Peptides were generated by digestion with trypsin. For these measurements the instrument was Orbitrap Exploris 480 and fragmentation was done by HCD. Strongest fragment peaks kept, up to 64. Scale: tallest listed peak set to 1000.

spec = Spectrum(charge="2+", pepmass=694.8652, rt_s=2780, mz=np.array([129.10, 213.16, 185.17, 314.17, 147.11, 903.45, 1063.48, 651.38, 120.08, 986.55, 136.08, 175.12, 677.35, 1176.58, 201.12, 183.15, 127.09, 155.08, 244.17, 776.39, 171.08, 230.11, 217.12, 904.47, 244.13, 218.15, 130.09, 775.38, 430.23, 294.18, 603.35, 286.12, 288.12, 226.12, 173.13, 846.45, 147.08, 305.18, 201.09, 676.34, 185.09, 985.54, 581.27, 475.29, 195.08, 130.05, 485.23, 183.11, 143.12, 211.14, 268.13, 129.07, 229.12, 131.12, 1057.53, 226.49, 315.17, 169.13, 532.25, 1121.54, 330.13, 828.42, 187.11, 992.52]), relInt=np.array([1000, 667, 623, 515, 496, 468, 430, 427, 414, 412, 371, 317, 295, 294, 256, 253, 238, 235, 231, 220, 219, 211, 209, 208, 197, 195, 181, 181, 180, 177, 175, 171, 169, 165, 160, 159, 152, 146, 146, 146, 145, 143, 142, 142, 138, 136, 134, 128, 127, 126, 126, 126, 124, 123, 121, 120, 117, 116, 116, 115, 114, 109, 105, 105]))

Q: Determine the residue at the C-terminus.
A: Lysine (K).

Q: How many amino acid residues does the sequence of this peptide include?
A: The peptide has 14 residues.

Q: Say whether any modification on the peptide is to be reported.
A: Yes. On the peptide: carbamidomethylation on C4.

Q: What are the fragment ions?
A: 129.10: y1-H2O; 213.16: b2; 185.17: a2; 147.11: y1; 903.45: y10; 1063.48: y11; 201.12: y2-NH3; 218.15: y2; 130.09: y1-NH3; 603.35: y7; 305.18: y3; 475.29: y5; 532.25: y11(2+); 828.42: y9-H2O

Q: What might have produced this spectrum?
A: VLLC[+57.0215]GDQGAGLSAK
Certainty: 0.99

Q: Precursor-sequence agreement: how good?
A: We calculate m/z 694.8638, so the error is +2.1 ppm.

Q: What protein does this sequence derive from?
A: 3-hydroxyisobutyrate dehydrogenase (SEUCBS140593_007914, A0ABP0CJ30, Sporothrix eucalyptigena), residues 199 to 212.